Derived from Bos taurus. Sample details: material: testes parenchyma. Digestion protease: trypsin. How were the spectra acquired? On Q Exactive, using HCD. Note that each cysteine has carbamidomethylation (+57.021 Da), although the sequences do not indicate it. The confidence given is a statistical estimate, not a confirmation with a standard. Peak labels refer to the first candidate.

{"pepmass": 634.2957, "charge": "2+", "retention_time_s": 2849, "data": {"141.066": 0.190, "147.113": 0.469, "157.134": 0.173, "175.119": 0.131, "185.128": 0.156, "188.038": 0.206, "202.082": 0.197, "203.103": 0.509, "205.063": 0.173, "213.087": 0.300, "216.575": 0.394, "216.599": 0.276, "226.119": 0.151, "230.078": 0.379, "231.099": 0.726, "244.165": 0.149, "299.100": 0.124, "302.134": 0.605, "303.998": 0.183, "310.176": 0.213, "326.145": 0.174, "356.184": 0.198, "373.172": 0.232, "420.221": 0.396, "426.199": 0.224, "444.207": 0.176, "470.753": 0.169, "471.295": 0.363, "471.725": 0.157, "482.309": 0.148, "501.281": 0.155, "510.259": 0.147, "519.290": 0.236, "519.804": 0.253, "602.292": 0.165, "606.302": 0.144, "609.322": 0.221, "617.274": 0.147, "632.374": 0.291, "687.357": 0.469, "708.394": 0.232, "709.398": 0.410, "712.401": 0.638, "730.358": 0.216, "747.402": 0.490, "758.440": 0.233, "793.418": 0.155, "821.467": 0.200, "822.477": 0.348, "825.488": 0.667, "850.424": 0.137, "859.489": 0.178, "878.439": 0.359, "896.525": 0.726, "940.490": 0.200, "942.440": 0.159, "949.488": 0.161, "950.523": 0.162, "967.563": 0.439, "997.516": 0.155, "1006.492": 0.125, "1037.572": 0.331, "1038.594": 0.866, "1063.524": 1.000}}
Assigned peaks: 175.119 y1 | 420.221 y4 | 519.290 y5 | 632.374 y6 | 747.402 y7 | 878.439 y8 | 949.488 y9 | 1006.492 y10 | 1063.524 y11 | 205.063 b2 | 501.281 y5-H2O | 141.066 b2-CH4SO | 326.145 b5-CH4SO | 602.292 precursor-CH4SO 2+
Best match: GM(+15.99)GGAMDLVSSAR
Assignment confidence: confident
Formula: C49H86N16O19S2; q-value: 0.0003; Protein: Succinyl-CoA:3-ketoacid-coenzyme A transferase (OXCT1, A0A3Q1LIX4); Neutral mass: 1266.577 Da